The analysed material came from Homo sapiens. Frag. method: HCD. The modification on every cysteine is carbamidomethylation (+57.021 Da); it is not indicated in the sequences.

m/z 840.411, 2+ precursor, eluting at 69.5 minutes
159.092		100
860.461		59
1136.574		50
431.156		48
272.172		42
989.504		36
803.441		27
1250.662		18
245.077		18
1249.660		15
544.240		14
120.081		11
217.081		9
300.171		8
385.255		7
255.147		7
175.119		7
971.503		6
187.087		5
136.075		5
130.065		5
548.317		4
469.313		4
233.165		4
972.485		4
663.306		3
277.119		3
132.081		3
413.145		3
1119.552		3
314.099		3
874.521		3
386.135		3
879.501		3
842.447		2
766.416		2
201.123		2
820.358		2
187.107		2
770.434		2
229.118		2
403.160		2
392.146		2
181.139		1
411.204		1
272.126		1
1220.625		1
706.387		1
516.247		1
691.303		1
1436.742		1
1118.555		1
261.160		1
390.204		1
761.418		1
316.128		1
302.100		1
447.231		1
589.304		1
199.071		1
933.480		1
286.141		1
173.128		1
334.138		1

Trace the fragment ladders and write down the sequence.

With a charge of 2+, the precursor at m/z 840.411 amounts to 1678.807 Da as a neutral molecule.

Here is the y series, read from the C-terminus and starting from water plus a proton (19.018):
y1 175.119: +156.101 = R
y2 272.172: +97.053 = P
y3 385.255: +113.083 = L/I
y4 548.317: +163.062 = Y
y6 706.387: +158.070 = possibly A + S, or G + T
y7 803.441: +97.054 = P
y8 860.461: +57.020 = G
y9 989.504: +129.043 = E
y10 1136.574: +147.070 = F
y11 1249.660: +113.086 = L/I
From the last y ion to the intact peptide (MH+): 430.15 = a gap, left open

The b series is read from the N-terminus and starts from a proton (1.007):
b2 245.077: +244.070 = possibly D + E, or M(+15.99) + P
b3 431.156: +186.079 = W
b4 544.240: +113.084 = L/I
b5 691.303: +147.063 = F
b6 820.358: +129.055 = E

Together the steps give <244.070>WLFEGP<158.070>YLPR, with each open stretch written as its mass. Each L may be isoleucine.

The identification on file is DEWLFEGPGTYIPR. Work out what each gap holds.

The gap of 244.070 is DE, calculated 244.070.
The gap of 158.070 is GT, calculated 158.069.
Peptide mass: 1678.799 Da (calculated).

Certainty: 99%
What each peak is: y1 = 175.119; y2 = 272.172; y3 = 385.255; y4 = 548.317; y6 = 706.387; y7 = 803.441; y8 = 860.461; y9 = 989.504; y10 = 1136.574; y11 = 1249.660; b2 = 245.077; b3 = 431.156; b4 = 544.240; b5 = 691.303; b6 = 820.358; y2-NH3 = 255.147; y8-H2O = 842.447; y9-H2O = 971.503; y9-NH3 = 972.485; y10-H2O = 1118.555; y10-NH3 = 1119.552; b3-H2O = 413.145; a2 = 217.081; a3 = 403.160; a4 = 516.247; int. LF-CO = 233.165; int. LF = 261.160; int. FE = 277.119; int. WL = 300.171; int. EW = 316.128; int. FEG = 334.138; int. LFE = 390.204; immonium F = 120.081; immonium Y = 136.075; immonium W = 159.092; y11 iso1 = 1250.662